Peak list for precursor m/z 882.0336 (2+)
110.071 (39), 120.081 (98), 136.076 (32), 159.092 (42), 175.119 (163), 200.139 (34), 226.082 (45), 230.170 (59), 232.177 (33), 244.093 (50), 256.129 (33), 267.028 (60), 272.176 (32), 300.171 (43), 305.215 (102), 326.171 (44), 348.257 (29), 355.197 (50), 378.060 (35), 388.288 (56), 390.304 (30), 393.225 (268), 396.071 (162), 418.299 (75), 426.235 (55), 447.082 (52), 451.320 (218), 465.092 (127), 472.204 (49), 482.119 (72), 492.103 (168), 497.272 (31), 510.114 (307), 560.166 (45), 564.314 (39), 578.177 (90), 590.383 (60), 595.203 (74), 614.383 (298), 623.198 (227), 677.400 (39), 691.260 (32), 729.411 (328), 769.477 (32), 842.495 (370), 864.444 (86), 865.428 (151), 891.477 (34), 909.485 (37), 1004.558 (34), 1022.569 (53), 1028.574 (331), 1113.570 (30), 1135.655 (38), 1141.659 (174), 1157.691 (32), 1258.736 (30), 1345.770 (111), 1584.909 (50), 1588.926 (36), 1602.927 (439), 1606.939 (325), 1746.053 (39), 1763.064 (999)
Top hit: [+304.2071]-LSTSESLILQLVR (90%)
Mods: a TMTpro tag on the N-terminus
Formula: C72[13C]7H140N18[15N]2O24
Monoisotopic mass: 1762.0525 Da
Precursor error: +0.1 ppm
Explained intensity: 24%
Backbone bonds with an ion: 7 of 12
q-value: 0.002
Protein match: Isochorismatase domain containing 2A (Isoc2a, A0A8I6GL72)
Protein positions: 158-170
Protein's organism: Rattus norvegicus
Observed mass: 1762.053 Da
Fragment matches: y1 at 175.12 | y10 at 1157.69 | y11 at 1258.74 | y12 at 1345.77 | b1 at 418.30 | b6 at 909.49 | b7 at 1022.57 | b8 at 1135.66 | b6-H2O at 891.48 | b7-H2O at 1004.56 | a1 at 390.30 | parent at 1763.06 | cleaved tag at 305.22

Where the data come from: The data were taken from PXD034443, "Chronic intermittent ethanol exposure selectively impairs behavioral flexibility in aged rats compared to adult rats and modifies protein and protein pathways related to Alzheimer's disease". Sample from Rattus norvegicus. Recorded for this sample: material: hippocampus; time: aged (70 weeks old at start); tmt mix: ethanol gavage and water gavage rats; fraction: 14. The protein sample was treated with trypsin for digestion. The instrument was Q Exactive HF.